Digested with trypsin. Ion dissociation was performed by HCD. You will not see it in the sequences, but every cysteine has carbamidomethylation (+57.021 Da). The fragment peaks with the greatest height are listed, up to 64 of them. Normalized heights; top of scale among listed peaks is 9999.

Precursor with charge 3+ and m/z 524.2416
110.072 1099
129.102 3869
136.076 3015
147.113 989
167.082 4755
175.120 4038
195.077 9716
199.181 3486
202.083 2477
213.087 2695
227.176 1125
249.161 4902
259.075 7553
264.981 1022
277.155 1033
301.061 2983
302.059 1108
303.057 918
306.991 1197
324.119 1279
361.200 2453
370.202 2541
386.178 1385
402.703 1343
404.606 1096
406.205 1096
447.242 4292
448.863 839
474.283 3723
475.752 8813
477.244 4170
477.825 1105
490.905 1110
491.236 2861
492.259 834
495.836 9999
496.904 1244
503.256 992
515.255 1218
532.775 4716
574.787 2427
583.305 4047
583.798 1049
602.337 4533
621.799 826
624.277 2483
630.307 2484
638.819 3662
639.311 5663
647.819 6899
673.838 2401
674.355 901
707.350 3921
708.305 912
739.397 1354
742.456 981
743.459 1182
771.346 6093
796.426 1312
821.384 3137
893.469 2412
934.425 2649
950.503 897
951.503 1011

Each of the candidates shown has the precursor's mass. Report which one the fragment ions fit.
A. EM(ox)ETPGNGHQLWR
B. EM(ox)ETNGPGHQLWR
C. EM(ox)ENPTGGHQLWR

(B)
Matched b and y ions per candidate: 10 for A, 14 for B and 9 for C.

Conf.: 99%
Labelled peaks: imm(H) (110.072), y1+ (175.120), b2-CH4SO+ (213.087), b2-H2O+ (259.075), y2+ (361.200), y5++ (370.202), y7++ (447.242), y3+ (474.283), y8++ (475.752), y9++ (532.775), y10-NH3++ (574.787), y10++ (583.305), y4+ (602.337), y11-H2O++ (638.819), y11-NH3++ (639.311), y11++ (647.819), y5+ (739.397), y6+ (796.426), y7+ (893.469), y8+ (950.503), y8+ M+1 (951.503)